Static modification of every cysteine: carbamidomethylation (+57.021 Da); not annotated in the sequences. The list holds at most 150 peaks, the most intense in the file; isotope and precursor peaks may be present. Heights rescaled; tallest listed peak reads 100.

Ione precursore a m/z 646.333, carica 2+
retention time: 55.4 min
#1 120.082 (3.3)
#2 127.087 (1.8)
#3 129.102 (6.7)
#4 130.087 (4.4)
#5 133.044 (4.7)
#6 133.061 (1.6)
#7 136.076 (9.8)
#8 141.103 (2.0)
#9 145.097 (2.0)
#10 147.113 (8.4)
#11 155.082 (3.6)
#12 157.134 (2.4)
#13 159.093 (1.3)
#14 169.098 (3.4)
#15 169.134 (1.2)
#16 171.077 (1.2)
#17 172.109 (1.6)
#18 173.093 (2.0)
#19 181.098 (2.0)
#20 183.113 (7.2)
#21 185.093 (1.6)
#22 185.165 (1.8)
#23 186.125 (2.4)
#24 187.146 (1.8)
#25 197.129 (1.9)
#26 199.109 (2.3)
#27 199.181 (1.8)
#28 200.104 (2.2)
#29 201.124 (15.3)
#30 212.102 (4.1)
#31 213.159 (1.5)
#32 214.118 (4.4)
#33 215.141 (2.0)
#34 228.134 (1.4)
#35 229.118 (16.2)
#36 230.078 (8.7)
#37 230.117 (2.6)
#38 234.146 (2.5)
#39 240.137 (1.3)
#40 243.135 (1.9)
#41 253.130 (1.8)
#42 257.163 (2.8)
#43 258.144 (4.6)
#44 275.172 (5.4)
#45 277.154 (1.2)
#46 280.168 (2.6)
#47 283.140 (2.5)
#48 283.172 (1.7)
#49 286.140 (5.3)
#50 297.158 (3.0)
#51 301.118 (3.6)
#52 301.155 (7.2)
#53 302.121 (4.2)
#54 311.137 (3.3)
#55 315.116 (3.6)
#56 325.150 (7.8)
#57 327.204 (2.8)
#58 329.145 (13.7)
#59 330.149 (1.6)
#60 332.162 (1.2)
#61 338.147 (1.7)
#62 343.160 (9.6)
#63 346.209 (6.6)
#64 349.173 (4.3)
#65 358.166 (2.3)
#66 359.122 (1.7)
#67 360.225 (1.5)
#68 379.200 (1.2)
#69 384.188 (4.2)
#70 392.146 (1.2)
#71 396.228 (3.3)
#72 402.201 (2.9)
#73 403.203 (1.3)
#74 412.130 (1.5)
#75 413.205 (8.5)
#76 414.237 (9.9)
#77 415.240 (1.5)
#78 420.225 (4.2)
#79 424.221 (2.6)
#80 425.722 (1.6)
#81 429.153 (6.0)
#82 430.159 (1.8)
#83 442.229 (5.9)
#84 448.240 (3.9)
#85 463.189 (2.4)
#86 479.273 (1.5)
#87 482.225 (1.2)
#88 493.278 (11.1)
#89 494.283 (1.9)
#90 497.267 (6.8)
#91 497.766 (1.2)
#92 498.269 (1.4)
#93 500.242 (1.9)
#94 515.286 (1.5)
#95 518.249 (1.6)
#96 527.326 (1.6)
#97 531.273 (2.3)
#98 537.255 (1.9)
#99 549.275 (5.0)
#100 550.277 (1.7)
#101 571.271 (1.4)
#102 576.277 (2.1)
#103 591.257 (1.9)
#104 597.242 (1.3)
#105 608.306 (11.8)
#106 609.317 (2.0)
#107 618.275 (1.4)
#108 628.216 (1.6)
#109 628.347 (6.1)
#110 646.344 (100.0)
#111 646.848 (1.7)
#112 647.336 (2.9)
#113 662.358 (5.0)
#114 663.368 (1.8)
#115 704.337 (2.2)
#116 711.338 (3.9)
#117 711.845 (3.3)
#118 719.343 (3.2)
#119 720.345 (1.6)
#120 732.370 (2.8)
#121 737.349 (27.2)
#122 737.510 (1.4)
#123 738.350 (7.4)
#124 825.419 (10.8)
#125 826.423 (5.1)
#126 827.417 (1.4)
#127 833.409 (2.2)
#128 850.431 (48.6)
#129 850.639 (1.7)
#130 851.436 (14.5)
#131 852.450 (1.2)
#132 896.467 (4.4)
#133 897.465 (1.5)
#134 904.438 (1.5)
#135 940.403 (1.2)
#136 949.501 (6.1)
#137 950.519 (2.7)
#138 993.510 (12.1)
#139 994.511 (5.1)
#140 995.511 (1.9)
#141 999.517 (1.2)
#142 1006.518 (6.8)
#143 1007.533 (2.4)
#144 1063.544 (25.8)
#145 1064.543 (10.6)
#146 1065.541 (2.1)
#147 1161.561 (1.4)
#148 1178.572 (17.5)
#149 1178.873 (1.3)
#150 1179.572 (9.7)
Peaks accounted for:
147.113,y1
275.172,y2
346.209,y3
493.278,y4
608.306,y5
737.349,y6
850.431,y7
425.722,y7^2
949.501,y8
1006.518,y9
1063.544,y10
1178.572,y11
229.118,b2
286.140,b3
343.160,b4
442.229,b5
129.102,y1-H2O
130.087,y1-NH3
257.163,y2-H2O
719.343,y6-H2O
833.409,y7-NH3
325.150,b4-H2O
424.221,b5-H2O
201.124,a2
258.144,a3
414.237,a5
172.109,internal AQ-CO
185.165,internal VI-CO
200.104,internal AQ
213.159,internal VI
214.118,internal GGV
215.141,internal IE-CO
230.078,internal DGG
243.135,internal IE
327.204,internal GGVI
329.145,internal DGGV
392.146,internal EDF
120.082,immonium F
330.149,internal DGGV isotope
415.240,a5 isotope
494.283,y4 isotope
720.345,y6-H2O isotope
738.350,y6 isotope
851.436,y7 isotope
1064.543,y10 isotope
1065.541,y10 2nd isotope
1179.572,y11 isotope
Potential peptides:
1. LDGGVIEDFAQK	almost certain
Molecular formula: C57H90N14O20
Calculated monoisotopic mass: 1290.6456 Da
Explained intensity: 49%
Cleavages seen: 11 of 11
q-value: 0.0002
Taxon: Aspergillus oryzae

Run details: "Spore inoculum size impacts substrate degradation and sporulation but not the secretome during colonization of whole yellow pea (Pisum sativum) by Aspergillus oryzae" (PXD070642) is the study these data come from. Species listed for the study: Lathyrus oleraceus and Aspergillus oryzae RIB40. Sample conditions: material: aqueous extract of colonized pea; time: 7 days; medium: whole yellow pea (solid-state fermentation). Digestion protease: trypsin. Recorded on Orbitrap Exploris 480.